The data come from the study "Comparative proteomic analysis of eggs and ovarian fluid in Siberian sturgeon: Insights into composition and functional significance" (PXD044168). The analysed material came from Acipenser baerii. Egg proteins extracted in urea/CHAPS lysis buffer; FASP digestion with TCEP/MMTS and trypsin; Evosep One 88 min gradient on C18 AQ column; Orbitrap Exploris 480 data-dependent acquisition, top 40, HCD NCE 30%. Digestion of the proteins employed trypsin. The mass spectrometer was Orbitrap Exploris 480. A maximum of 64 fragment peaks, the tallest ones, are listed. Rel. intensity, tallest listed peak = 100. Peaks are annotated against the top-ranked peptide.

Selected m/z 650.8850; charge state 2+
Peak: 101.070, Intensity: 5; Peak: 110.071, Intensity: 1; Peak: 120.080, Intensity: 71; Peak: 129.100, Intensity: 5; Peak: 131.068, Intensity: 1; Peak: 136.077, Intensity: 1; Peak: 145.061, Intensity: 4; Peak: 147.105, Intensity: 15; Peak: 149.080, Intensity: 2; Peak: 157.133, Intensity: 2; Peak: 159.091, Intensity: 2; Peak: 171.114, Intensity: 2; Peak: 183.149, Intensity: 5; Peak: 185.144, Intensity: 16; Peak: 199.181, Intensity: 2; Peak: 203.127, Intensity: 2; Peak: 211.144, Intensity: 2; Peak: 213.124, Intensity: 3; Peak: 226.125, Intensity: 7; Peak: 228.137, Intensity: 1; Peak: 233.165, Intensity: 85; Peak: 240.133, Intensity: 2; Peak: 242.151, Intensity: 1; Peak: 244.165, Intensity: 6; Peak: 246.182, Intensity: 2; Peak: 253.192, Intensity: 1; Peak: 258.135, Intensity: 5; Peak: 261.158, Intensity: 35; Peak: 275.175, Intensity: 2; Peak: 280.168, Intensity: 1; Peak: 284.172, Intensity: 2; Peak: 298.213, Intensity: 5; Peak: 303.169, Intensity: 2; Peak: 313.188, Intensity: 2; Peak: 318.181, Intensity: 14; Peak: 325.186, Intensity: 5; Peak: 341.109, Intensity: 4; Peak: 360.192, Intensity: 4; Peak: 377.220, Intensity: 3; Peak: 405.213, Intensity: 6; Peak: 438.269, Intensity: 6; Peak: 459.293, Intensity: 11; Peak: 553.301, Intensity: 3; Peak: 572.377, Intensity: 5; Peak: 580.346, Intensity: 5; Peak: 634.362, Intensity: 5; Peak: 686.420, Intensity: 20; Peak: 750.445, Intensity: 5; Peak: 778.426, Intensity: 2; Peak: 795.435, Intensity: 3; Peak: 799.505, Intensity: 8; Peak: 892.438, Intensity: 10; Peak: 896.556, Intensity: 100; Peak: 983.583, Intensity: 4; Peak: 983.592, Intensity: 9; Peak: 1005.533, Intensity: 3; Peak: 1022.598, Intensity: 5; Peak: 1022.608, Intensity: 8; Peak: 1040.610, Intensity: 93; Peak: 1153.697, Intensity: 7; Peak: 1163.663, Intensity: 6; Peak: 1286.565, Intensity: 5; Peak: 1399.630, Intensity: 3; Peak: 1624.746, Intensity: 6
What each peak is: y2 246.182, y5 459.293, y6 572.377, y7 686.420, y8 799.505, y9 896.556, y10 983.592, y11 1040.610, y12 1153.697, b2 261.158, b3 318.181, b4 405.213, y11-H2O 1022.598, a2 233.165, a4 377.220, internal GS 145.061, internal LG 171.114, internal PI-CO 183.149, internal PI 211.144, internal AAV 242.151, internal AAAV 313.188, internal PIN 325.186, internal PINI 438.269, internal PINIAA 580.346, Imm-F 120.080
Shortlist: {"FLGSPINIAAAVK": "high, 99%"}
Modified residues: none | Chemical formula: C61H101N15O16 | Precursor mass error: +0.3 ppm | Share of listed intensity explained: 75% | Backbone bonds with an ion: 9 of 12 | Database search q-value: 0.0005 | Protein: Zona pellucida sperm-binding protein 3-like (ZP3, A0AAD8D2L1) | Protein positions: 163-175 | Precursor neutral mass: 1299.755 Da